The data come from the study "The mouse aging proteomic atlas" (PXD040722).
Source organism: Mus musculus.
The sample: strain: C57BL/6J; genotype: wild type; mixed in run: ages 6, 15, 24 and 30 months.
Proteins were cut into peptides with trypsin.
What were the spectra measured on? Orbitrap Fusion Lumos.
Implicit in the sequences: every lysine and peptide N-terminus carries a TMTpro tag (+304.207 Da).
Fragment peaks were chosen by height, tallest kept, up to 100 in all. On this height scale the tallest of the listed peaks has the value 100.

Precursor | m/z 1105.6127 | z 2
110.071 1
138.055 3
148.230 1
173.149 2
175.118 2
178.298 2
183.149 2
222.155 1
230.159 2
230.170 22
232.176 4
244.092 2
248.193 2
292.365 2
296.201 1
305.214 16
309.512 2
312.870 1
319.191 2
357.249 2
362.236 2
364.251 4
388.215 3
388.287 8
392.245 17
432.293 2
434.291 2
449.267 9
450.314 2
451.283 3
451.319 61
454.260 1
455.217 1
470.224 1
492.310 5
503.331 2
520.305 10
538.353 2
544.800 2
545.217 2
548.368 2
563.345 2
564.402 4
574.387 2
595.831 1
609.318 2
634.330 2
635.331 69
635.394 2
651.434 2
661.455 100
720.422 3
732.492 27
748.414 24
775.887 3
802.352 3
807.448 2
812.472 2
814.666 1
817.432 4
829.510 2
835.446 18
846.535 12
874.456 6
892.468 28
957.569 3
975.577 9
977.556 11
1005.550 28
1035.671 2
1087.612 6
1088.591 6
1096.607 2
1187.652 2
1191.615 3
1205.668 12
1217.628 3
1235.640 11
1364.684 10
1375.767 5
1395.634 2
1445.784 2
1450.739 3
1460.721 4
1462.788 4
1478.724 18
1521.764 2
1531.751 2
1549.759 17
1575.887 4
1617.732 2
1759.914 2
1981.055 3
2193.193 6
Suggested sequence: SGADLSGITEENAPLK
Confidence: near certain
Precursor mass error: +1.0 ppm | Backbone bonds with an ion: 14 of 15 | Protein: Alpha-1-antitrypsin 1-5 (Serpina1e, Q00898) | Taxon: Mus musculus | Stretches of unproven order: T9-E10
Interpreted peaks:
  244.092 internal EN
  305.214 whole tag
  364.251 a1
  392.245 b1
  434.291 y1-NH3
  449.267 b2
  451.319 y1
  492.310 a3
  520.305 b3
  564.402 y2
  635.331 b4
  661.455 y3
  720.422 a5
  732.492 y4
  748.414 b5
  807.448 a6
  817.432 b6-H2O
  829.510 y5-NH3
  835.446 b6
  846.535 y5
  874.456 b7-H2O
  892.468 b7
  957.569 y6-H2O
  975.577 y6
  977.556 a8
  1005.550 b8
  1088.591 b9-H2O
  1096.607 precursor-H2O++
  1187.652 y8-H2O
  1205.668 y8
  1217.628 b10-H2O
  1235.640 b10
  1364.684 b11
  1375.767 y10
  1445.784 y11-NH3
  1450.739 a12
  1460.721 b12-H2O
  1478.724 b12
  1521.764 a13
  1531.751 b13-H2O
  1549.759 b13
  1575.887 y12